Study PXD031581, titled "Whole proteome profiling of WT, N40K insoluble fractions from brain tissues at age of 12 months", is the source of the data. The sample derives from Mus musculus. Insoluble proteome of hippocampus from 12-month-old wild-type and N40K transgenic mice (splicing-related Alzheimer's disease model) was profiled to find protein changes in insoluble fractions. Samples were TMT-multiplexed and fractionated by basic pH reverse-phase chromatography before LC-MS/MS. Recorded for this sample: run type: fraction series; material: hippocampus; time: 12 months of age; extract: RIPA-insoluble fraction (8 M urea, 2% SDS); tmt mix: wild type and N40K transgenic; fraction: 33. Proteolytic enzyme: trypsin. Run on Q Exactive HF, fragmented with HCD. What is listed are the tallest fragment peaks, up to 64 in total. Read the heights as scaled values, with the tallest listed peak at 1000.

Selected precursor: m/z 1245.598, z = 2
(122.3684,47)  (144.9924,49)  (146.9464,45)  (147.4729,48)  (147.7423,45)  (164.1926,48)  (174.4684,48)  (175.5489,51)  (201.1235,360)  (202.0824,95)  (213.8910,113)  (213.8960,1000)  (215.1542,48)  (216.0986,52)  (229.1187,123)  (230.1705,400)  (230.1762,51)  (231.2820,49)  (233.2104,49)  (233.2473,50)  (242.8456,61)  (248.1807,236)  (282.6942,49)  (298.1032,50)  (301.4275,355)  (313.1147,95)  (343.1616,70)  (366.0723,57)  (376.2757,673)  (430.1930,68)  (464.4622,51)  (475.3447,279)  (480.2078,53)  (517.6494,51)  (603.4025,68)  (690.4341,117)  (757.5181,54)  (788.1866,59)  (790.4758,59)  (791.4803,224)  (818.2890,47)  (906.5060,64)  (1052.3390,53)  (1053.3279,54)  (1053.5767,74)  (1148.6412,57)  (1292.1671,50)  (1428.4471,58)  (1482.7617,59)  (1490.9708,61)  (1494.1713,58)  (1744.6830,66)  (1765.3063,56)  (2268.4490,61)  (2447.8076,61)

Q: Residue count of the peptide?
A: Length: 21 residues.

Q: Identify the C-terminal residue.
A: Lysine, i.e. K.

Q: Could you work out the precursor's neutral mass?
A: 2489.181 Da, where the mass equals 2 times (m/z − 1.00728).

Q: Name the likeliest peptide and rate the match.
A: DLNSQADSLM(+15.99)TSSAFDTSQVK(+229.16) - 99%

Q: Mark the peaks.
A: 201.1235 is a2, 229.1187 is b2, 230.1705 is whole tag, 343.1616 is b3, 376.2757 is y1, 430.1930 is b4, 475.3447 is y2, 603.4025 is y3, 690.4341 is y4, 791.4803 is y5, 906.5060 is y6, 1053.5767 is y7, 1482.7617 is y12-CH4SO

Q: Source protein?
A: Spectrin alpha chain, non-erythrocytic 1 (Sptan1, P16546), residues 1716 to 1736.

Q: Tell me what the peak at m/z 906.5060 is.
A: That peak, m/z 906.5060, is y6: the last 6 residues (DTSQVK), charge 1+.